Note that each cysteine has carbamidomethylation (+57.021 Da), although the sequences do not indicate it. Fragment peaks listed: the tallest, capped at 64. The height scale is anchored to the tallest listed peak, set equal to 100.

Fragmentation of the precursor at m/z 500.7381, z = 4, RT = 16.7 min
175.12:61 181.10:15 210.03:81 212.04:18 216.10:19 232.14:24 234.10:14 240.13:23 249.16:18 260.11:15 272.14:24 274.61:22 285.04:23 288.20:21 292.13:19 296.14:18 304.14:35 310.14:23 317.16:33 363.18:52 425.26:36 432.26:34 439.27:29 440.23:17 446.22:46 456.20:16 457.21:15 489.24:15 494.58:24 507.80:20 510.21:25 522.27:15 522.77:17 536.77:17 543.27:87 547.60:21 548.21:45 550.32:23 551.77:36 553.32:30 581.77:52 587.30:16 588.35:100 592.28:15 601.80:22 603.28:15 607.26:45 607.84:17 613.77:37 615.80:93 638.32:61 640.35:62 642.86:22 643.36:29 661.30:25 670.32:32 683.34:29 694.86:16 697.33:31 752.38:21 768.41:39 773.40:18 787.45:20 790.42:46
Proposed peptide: GTHHDIIGRDQYPM[+15.9949]MGR (confidence 95%)
Mods: oxidation on M14
Chemical formula: C83H130N28O26S2
Monoisotopic mass: 1998.9152 Da
Share of listed intensity explained: 39%
Cleavages seen: 11 of 16
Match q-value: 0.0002
Residues the ladder does not order: G1-H3, H4-D5, G8-D10
Marked peaks:
- 175.12: y1
- 232.14: y2
- 272.14: y5-CH4SO++
- 274.61: b5++
- 296.14: b3
- 304.14: y5++
- 363.18: y3
- 446.22: y4-CH4SO
- 457.21: GRDQ internal
- 510.21: y4
- 543.27: y5-CH4SO
- 551.77: b10++
- 581.77: y10-CH4SO++
- 613.77: y10++
- 615.80: b11++
- 638.32: y11-CH4SO++
- 661.30: b6
- 670.32: y11++
- 697.33: b12++

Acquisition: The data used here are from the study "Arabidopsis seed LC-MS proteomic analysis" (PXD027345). The sample derives from Arabidopsis thaliana. Freeze-dried seeds extracted in Tris/sucrose/KCl/MgCl2 buffer with cycloheximide and chloramphenicol; chloroform/methanol precipitation; tryptic digest; Oasis HLB SPE cleanup; nanoAcquity 2-D UPLC coupled to Q Exactive HF. Sample conditions: strain: Columbia-0; material: germinating seeds; genotype: wild type; extract: total protein, chloroform/methanol precipitation, tryptic digest. Protease for the digest: trypsin. Fragmentation: HCD; instrument: Q Exactive HF.